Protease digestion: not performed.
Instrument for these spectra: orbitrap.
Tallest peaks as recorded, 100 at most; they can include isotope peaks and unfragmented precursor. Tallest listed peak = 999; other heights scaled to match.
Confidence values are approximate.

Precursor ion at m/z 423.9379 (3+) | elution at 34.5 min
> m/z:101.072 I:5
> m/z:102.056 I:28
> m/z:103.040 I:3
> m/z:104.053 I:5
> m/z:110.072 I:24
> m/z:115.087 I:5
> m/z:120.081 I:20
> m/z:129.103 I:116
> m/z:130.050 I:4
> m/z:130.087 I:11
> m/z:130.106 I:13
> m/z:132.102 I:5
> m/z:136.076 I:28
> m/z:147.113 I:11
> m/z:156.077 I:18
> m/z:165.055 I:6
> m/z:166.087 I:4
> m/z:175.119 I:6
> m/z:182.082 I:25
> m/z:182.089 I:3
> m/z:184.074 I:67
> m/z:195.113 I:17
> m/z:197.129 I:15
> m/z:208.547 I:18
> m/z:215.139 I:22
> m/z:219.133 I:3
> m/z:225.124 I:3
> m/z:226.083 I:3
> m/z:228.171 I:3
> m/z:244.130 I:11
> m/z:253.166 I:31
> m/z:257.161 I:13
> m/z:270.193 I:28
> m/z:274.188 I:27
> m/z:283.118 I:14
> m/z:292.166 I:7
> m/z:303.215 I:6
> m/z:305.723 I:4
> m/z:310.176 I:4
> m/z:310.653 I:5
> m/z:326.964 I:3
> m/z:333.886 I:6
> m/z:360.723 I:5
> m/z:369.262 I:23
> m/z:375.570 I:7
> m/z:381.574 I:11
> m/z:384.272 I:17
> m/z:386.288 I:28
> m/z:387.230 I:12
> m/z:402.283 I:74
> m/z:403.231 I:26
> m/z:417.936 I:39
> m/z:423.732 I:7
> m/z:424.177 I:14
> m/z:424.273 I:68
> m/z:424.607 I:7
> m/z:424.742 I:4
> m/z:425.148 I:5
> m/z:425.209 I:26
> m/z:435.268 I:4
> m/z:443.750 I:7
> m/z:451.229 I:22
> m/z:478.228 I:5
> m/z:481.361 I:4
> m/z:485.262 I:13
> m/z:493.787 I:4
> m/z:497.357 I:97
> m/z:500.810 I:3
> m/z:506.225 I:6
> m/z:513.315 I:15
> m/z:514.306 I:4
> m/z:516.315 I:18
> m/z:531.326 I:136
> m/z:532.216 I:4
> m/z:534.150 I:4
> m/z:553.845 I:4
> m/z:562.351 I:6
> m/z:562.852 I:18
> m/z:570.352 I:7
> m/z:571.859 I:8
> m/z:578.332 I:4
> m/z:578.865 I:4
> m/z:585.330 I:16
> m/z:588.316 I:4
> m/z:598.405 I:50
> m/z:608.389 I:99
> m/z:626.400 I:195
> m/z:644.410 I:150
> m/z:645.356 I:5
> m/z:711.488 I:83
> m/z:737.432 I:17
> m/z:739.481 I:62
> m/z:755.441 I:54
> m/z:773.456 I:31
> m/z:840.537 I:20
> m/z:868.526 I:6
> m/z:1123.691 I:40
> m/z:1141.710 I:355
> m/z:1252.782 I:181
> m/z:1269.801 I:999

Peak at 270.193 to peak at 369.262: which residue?
Observed 99.069, residue mass 99.068, matched to valine (V).

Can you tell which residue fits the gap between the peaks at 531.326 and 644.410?
Spacing 113.084 -> leucine or isoleucine (L/I), residue mass 113.084.

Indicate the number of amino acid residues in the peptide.
Its length is 10 residues.

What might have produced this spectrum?
1) LRVKELEVRK [very strong]

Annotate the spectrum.
102.056 -> Imm-E, 129.103 -> y1-H2O, 130.087 -> y1-NH3, 130.106 -> y1-H2O iso1, 147.113 -> y1, 253.166 -> b2-NH3, 257.161 -> y4-H2O++, 270.193 -> b2, 303.215 -> y2, 369.262 -> b3, 384.272 -> y3-H2O, 387.230 -> y6++, 402.283 -> y3, 417.936 -> p-H2O+++, 497.357 -> b4, 500.810 -> y8++, 513.315 -> y4-H2O, 531.326 -> y4, 553.845 -> b9-NH3++, 562.351 -> b9++, 570.352 -> y9-NH3++, 578.865 -> y9++, 598.405 -> a5, 608.389 -> b5-H2O, 626.400 -> b5, 644.410 -> y5, 711.488 -> a6, 739.481 -> b6, 755.441 -> y6-H2O, 773.456 -> y6, 840.537 -> a7, 868.526 -> b7, 1123.691 -> b9, 1269.801 -> p

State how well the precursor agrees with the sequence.
theoretical_mz=423.9382; error=-0.8 ppm.

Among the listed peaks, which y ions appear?
y1, y2, y3, y4, y5, y6, y8 and y9.

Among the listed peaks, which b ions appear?
b2, b3, b4, b5, b6, b7 and b9.